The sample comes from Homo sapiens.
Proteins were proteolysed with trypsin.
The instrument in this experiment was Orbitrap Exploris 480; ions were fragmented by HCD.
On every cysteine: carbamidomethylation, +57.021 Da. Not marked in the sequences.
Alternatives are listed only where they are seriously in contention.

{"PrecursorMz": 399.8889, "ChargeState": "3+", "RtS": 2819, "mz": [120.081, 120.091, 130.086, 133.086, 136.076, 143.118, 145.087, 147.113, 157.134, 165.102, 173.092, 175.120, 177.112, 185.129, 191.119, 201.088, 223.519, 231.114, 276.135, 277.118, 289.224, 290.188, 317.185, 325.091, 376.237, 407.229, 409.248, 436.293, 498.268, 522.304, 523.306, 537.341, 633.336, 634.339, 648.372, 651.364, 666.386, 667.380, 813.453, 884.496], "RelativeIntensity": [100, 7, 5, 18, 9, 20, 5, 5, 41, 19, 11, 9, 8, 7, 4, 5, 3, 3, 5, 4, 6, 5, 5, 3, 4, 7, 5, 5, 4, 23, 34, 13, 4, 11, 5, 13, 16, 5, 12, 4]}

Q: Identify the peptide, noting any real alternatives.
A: ALEAFETFK[+14.0157]K
How sure: 85%

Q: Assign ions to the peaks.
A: imm(F) = 120.08 | y1-NH3 = 130.09 | y1 = 147.11 | a2 = 157.13 | int(EA-CO) = 173.09 | b2 = 185.13 | int(EA) = 201.09 | int(FE) = 277.12 | y2 = 289.22 | int(FK[+14.0157]) = 290.19 | y6 2+ = 407.23 | y3 = 436.29 | y8-H2O 2+ = 498.27 | y4 = 537.34 | y5-H2O = 648.37 | y5 = 666.39 | y6 = 813.45 | y7 = 884.50

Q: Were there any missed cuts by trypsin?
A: None were missed.

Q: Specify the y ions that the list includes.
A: y1, y2, y3, y4, y5, y6 and y7.